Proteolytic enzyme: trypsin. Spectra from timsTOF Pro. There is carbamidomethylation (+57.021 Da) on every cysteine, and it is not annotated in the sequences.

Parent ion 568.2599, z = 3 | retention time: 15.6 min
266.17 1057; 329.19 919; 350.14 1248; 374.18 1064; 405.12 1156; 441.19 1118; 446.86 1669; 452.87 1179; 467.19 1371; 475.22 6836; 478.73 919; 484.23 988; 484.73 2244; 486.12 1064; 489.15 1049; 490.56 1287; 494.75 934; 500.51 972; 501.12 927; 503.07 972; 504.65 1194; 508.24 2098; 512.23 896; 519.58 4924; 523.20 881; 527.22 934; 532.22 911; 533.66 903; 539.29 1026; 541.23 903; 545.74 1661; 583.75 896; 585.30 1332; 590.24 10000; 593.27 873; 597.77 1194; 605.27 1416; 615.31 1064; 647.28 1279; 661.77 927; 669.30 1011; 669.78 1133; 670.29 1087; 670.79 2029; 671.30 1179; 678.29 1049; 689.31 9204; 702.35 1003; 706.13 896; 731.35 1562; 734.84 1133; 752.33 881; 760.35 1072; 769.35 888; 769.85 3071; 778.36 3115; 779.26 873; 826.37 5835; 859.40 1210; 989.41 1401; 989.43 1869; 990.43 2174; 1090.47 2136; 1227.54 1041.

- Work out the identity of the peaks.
  y4 (475.22), y5 +D (590.24), y6 +V (689.31), y7 +H (826.37), y8 +Y (989.43), y9 +T (1090.47), y9 2+ (545.74), y10 +H (1227.54), y11 2+ +Q (678.29), y12 2+ +I (734.84), y13 2+ +S (778.36), y6-H2O (671.30), y10-H2O 2+ (605.27), y11-H2O 2+ (669.30), y11-NH3 2+ (669.78), y13-H2O 2+ (769.35), y13-NH3 2+ (769.85), b7-H2O (859.40), y8 iso1 (990.43)

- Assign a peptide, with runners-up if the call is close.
  - FSIQHTYHVDANDR (confidence 99%)

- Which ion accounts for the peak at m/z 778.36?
  m/z 778.36 is assigned as y13 2+, that is, the last 13 residues (SIQHTYHVDANDR), charge 2+.

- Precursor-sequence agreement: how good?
  The calculated value is m/z 568.2693, and the resulting error is -16.5 ppm.

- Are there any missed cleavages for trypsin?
  It has none.